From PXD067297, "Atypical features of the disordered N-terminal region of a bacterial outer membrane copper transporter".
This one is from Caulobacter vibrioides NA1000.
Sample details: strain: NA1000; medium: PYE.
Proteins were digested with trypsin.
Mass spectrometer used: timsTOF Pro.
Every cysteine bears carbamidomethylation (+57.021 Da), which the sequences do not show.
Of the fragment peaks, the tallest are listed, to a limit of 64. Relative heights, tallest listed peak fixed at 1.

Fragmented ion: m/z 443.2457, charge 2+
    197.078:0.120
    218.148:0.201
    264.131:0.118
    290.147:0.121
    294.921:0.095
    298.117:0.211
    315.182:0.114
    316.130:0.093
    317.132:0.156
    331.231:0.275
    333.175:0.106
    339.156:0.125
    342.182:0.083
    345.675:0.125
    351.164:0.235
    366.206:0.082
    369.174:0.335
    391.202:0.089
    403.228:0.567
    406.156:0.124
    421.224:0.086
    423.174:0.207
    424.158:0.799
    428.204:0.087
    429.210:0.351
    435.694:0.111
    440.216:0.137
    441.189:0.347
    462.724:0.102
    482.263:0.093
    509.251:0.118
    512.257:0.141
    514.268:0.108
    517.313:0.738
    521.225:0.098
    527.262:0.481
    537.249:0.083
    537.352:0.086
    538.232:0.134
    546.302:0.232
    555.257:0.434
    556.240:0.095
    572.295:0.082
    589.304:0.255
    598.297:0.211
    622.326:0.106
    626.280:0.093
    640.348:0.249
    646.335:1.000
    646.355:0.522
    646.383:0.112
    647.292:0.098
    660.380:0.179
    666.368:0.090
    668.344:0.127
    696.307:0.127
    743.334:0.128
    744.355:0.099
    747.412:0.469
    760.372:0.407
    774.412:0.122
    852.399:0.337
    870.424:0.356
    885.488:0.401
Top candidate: [Gln->pyro-Glu]-QKEWIAK, 0.95
Error: +1.4 ppm; Backbone bonds with an ion: 4 of 6; From protein: M16 family peptidase (CCNA_02661, A0A0H3CB39); Precursor neutral mass: 884.477 Da; Residues the ladder does not order: Q1-K2, A6-K7
Peak assignments:
    197.078:0.120 "?"
    218.148:0.201 "y2"
    264.131:0.118 "?"
    290.147:0.121 "?"
    294.921:0.095 "?"
    298.117:0.211 "?"
    315.182:0.114 "?"
    316.130:0.093 "?"
    317.132:0.156 "?"
    331.231:0.275 "y3"
    333.175:0.106 "?"
    339.156:0.125 "?"
    342.182:0.083 "?"
    345.675:0.125 "?"
    351.164:0.235 "b3-H2O"
    366.206:0.082 "?"
    369.174:0.335 "b3"
    391.202:0.089 "?"
    403.228:0.567 "?"
    406.156:0.124 "?"
    421.224:0.086 "?"
    423.174:0.207 "?"
    424.158:0.799 "?"
    428.204:0.087 "?"
    429.210:0.351 "int EWI"
    435.694:0.111 "?"
    440.216:0.137 "?"
    441.189:0.347 "?"
    462.724:0.102 "?"
    482.263:0.093 "?"
    509.251:0.118 "?"
    512.257:0.141 "?"
    514.268:0.108 "?"
    517.313:0.738 "y4"
    521.225:0.098 "?"
    527.262:0.481 "a4"
    537.249:0.083 "b4-H2O"
    537.352:0.086 "?"
    538.232:0.134 "b4-NH3"
    546.302:0.232 "?"
    555.257:0.434 "b4"
    556.240:0.095 "?"
    572.295:0.082 "?"
    589.304:0.255 "?"
    598.297:0.211 "?"
    622.326:0.106 "?"
    626.280:0.093 "?"
    640.348:0.249 "a5"
    646.335:1.000 "?"
    646.355:0.522 "y5"
    646.383:0.112 "?"
    647.292:0.098 "?"
    660.380:0.179 "?"
    666.368:0.090 "?"
    668.344:0.127 "b5"
    696.307:0.127 "?"
    743.334:0.128 "?"
    744.355:0.099 "?"
    747.412:0.469 "?"
    760.372:0.407 "?"
    774.412:0.122 "?"
    852.399:0.337 "?"
    870.424:0.356 "?"
    885.488:0.401 "?"